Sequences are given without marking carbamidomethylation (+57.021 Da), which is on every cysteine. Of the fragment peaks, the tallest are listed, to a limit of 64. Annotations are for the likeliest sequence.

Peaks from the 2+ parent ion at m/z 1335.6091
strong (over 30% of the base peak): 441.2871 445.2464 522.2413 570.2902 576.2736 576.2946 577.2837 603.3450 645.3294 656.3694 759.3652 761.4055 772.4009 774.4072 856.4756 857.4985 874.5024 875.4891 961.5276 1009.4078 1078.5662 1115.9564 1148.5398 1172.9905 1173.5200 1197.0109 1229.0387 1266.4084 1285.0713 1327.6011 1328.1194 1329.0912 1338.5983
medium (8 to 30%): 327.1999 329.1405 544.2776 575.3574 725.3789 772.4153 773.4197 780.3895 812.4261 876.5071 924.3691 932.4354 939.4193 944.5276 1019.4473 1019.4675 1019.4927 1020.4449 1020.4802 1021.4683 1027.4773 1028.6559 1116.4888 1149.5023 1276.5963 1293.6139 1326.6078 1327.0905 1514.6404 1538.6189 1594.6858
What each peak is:
y_5: 445.2464
y_6 +M: 576.2736
y_8 +PV: 772.4009
y_9 +C: 932.4354
y_10 +S: 1019.4675
y_15: 1594.6858
y_21^2+: 1115.9564
y_23^2+ +LI: 1229.0387
b_3 +VNL: 327.1999
b_5 +IY: 603.3450
b_7 +GT: 761.4055
b_8 +I: 874.5024
b_9 +S: 961.5276
b_12 +DGC: 1293.6139
b_8-H2O: 856.4756
b_9-NH3: 944.5276
b_12-NH3: 1276.5963
prec-H2O^2+: 1326.6078
prec-NH3^2+: 1327.0905
Match: VNLIYGTISDGCTEQSCPVMSGGPK - 99%
Chemical formula: C111H180N30O40S3
Monoisotopic mass: 2669.2135 Da
Intensity explained: 34%
Backbone bonds with an ion: 14 of 24

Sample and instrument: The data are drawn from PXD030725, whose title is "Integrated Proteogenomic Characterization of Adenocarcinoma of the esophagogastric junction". The sample is from Homo sapiens. The sample: material: esophagogastric junction tissue. Digestion protease: trypsin. MS used: autoflex.